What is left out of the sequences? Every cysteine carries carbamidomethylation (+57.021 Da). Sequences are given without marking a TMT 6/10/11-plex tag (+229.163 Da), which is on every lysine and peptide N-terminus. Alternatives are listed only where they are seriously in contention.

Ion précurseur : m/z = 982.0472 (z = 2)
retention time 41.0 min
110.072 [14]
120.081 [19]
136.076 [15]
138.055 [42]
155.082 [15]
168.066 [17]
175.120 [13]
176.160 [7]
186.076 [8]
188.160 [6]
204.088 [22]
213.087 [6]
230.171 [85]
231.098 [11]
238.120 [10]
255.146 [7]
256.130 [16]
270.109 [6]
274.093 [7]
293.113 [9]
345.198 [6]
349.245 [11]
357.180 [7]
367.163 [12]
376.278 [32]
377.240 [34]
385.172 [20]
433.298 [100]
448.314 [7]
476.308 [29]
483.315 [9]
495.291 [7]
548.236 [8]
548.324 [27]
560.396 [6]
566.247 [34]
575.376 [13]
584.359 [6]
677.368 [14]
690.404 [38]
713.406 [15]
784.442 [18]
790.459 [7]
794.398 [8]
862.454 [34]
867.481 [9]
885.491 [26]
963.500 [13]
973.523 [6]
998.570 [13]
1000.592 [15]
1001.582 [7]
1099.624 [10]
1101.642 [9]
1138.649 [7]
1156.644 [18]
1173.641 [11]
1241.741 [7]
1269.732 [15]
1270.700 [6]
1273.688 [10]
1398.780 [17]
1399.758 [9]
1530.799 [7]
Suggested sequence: FVVDGDTPLIEN[Deamidated]GK, very high, 99%
Theoretical neutral mass: 1962.0716 Da
Bond coverage: 11 of 13
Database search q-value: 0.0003
Protein: Unconventional myosin-Id (MYO1D, O94832)
Location: 282-295
Interpreted peaks: 433.30 [y2] | 230.17 [tag ion] | 690.40 [b4] | 862.45 [b6] | 377.24 [b1] | 376.28 [y1] | 476.31 [b2] | 548.32 [y3] | 120.08 [imm F] | 1000.59 [y7] | 677.37 [y4] | 963.50 [b7] | 575.38 [b3] | 349.25 [a1] | 1173.64 [b9] | 1273.69 [y10] | 1101.64 [y8] | 790.46 [y5] | 1530.80 [b12] | 448.31 [a2]

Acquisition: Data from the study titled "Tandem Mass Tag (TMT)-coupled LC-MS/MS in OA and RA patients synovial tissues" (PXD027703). Species sampled: Homo sapiens. Conditions of this sample: run type: fraction series; material: synovial tissue; mixed groups: rheumatoid arthritis pools and osteoarthritis pools; extract: high pH reversed-phase peptide fraction. The peptides come from proteins digested with trypsin. Mass spectrometer: Q Exactive. Fragmentation method: HCD.